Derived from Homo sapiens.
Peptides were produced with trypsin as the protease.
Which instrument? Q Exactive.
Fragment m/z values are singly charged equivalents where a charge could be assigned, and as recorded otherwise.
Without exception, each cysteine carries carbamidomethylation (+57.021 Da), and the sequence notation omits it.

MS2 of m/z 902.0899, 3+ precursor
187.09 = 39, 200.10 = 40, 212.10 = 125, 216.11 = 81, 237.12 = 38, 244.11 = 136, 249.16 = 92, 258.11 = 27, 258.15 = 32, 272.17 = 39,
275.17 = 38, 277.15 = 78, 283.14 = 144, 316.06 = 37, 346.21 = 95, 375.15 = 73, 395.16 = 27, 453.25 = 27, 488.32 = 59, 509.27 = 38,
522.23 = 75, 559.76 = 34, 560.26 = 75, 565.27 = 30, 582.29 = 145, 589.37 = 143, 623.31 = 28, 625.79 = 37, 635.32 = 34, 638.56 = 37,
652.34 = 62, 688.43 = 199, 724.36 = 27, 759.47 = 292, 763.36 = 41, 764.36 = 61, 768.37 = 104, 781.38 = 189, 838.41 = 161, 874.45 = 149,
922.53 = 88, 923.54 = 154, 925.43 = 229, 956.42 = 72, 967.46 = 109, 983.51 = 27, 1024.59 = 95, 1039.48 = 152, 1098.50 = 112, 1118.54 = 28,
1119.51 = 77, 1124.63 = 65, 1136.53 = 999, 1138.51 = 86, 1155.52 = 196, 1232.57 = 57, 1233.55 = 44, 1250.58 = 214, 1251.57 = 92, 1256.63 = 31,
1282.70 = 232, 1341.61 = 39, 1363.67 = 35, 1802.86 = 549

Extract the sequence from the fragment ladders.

Precursor m/z 902.0899 at 3+ works out to 2703.248 Da neutral mass.

Reading from the C-terminal end, the y series starts at water plus a proton (19.018):
y2 275.17: +256.15 = a gap that may be K + Q (this step gives no order)
y3 346.21: +71.04 = A
y4 509.27: +163.06 = Y
y5 623.31: +114.04 = N
y6 724.36: +101.05 = T
y(n) 838.41: +114.05 = perhaps N, or G + G
y(n) 925.43: +87.02 = S
y(n) 1039.48: +114.05 = N
y(n) 1136.53: +97.05 = P
y(n) 1250.58: +114.05 = N
y(n) 1363.67: +113.09 = L/I
MH+ minus the last y ion: 1340.59 = unidentified residues

Starting from a proton (1.007), the b series reads from the N-terminus:
b2 200.10: +199.09 = a gap that may be A + Q (this step gives no order)
b(n) 652.34: +452.24 = unidentified residues
b(n) 781.38: +129.04 = E
b(n) 967.46: +186.08 = W
b(n) 1098.50: +131.04 = M
b(n) 1155.52: +57.02 = G
b(n) 1341.61: +186.09 = W

These singly charged ions give only part of the sequence: [199.09 Da][452.24 Da]EWMGWLNPNS[114.05 Da]TNYA[256.15 Da]. L stands for leucine or isoleucine, which have the same mass.

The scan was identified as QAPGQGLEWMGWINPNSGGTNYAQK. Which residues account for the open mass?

The gap of 199.09 is QA, calculated 199.096.
The gap of 452.24 is PGQGL, calculated 452.238.
The gap of 114.05 is GG, calculated 114.043.
The gap of 256.15 is QK, calculated 256.154.
Peptide mass: 2703.250 Da (calculated).

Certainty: confident, 99%
Interpreted peaks: {"y(2)": 275.17, "y(3)": 346.21, "y(4)": 509.27, "y(5)": 623.31, "y(6)": 724.36, "y(8)": 838.41, "y(9)": 925.43, "y(10)": 1039.48, "y(11)": 1136.53, "y(12)": 1250.58, "y(12)(2+)": 625.79, "y(13)": 1363.67, "b(2)": 200.10, "b(7)": 652.34, "b(8)": 781.38, "b(9)": 967.46, "b(10)": 1098.50, "b(11)": 1155.52, "b(12)": 1341.61, "y(2)-NH3": 258.15, "y(11)-H2O": 1118.54, "y(11)-NH3": 1119.51, "y(11)-H2O(2+)": 559.76, "y(11)-NH3(2+)": 560.26, "y(12)-H2O": 1232.57, "y(12)-NH3": 1233.55, "b(6)-NH3": 522.23, "b(7)-NH3": 635.32, "b(8)-H2O": 763.36, "b(8)-NH3": 764.36, "b(11)-NH3": 1138.51, "int NP": 212.10, "int GW-CO": 216.11, "int GW": 244.11, "int PGQ": 283.14, "int WMG": 375.15, "int PGQGL": 453.25, "int PGQGLE": 582.29}